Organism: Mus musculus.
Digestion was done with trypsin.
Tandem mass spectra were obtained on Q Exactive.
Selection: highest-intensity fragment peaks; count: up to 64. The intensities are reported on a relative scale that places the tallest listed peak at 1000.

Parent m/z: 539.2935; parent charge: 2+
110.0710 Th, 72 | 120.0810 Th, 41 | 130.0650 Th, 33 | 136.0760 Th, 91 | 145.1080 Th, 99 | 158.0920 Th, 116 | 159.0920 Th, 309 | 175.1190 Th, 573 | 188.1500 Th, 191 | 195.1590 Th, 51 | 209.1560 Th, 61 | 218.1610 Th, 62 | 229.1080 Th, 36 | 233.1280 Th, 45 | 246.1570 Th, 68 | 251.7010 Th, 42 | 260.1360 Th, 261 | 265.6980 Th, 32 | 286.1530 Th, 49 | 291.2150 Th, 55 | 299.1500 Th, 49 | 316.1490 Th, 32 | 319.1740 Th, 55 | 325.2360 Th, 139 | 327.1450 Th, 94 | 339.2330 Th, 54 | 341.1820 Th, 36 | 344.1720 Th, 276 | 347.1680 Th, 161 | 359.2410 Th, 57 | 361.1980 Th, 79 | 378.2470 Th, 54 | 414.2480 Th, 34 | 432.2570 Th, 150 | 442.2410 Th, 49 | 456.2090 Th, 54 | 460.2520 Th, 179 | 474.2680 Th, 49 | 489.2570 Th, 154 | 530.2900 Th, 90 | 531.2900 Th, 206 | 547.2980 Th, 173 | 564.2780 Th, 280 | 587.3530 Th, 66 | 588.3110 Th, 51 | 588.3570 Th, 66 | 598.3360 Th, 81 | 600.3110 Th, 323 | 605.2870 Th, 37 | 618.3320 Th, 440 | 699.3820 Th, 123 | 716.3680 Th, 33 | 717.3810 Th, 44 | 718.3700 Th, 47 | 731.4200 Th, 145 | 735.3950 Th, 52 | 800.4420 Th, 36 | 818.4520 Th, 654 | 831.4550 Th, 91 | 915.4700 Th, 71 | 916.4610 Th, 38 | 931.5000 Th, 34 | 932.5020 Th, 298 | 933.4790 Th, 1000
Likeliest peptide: [iTRAQ4plex]-DSLASVWR (99%)
Mods: an iTRAQ 4-plex tag on the N-terminus; Precursor mass error: -1.1 ppm; Share of listed intensity explained: 48%; Bond coverage: 6 of 7; Residues the ladder does not order: S5-V6
Ion assignments: {"175.1190": "y1", "361.1980": "y2", "547.2980": "y4", "731.4200": "y6", "818.4520": "y7", "260.1360": "b1", "347.1680": "b2", "460.2520": "b3", "531.2900": "b4", "158.0920": "y1-NH3", "344.1720": "y2-NH3", "800.4420": "y7-H2O", "442.2410": "b3-H2O", "600.3110": "b5-H2O", "699.3820": "b6-H2O", "319.1740": "a2", "432.2570": "a3", "530.2900": "parent-H2O++", "286.1530": "internal VW", "159.0920": "imm(W)", "145.1080": "tag ion"}